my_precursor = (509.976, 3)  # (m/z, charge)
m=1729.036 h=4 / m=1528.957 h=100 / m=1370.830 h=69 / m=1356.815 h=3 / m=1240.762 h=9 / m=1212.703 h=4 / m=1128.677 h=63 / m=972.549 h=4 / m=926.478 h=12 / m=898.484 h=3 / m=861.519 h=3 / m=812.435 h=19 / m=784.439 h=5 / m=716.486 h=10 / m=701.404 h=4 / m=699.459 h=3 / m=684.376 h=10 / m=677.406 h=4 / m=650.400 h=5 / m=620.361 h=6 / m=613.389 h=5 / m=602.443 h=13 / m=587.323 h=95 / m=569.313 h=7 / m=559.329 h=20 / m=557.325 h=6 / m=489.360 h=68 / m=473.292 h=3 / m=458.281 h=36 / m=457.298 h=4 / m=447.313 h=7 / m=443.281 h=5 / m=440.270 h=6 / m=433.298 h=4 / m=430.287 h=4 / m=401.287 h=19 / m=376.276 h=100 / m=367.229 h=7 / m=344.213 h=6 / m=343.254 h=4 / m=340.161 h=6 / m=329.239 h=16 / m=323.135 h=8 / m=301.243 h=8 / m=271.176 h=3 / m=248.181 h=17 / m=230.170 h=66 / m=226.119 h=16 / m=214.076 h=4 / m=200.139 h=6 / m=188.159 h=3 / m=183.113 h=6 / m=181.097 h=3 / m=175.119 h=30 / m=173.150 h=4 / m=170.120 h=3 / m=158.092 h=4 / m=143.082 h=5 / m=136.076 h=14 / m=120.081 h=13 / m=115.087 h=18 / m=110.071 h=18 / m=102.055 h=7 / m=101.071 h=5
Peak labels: {"imm(Q)": 101.071, "imm(E)": 102.055, "internal PQ": 226.119, "cleaved tag": 230.170, "a1": 301.243, "b1": 329.239, "internal PQN": 340.161, "y1": 376.276, "a2": 430.287, "b2-H2O": 440.270, "b2": 458.281, "y2": 489.360, "a3": 559.329, "b3-H2O": 569.313, "b3": 587.323, "y3": 602.443, "b4": 684.376, "y4-NH3": 699.459, "y4": 716.486, "a5": 784.439, "b5": 812.435, "a6": 898.484, "b6": 926.478}
Proposed sequence: [TMT6plex]-VEEPQNLIK[TMT6plex]
Conf.: 99%
Modifications: a TMT 6/10/11-plex tag on the N-terminus and a TMT 6/10/11-plex tag on K9
Chemical formula: C63[13C]8H120N14[15N]2O20
Calculated mass: 1526.9074 Da
Share of listed intensity explained: 51%
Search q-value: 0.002
From protein: Albumin (ALB, P02768)
Residues: 405-413
Precursor neutral mass: 1526.906 Da
Order not fixed by the main ion series: none

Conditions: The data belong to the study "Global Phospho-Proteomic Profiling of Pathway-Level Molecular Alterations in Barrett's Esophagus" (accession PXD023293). The material is from Homo sapiens. Sample conditions: material: esophageal biopsy; multiplexed: Barrett's esophagus, paired adjacent normal and non-Barrett's control biopsies. Proteins were proteolysed with trypsin. Instrument = Q Exactive HF-X. Processing: isotope clusters collapsed and converted to charge 1; other peaks left as measured.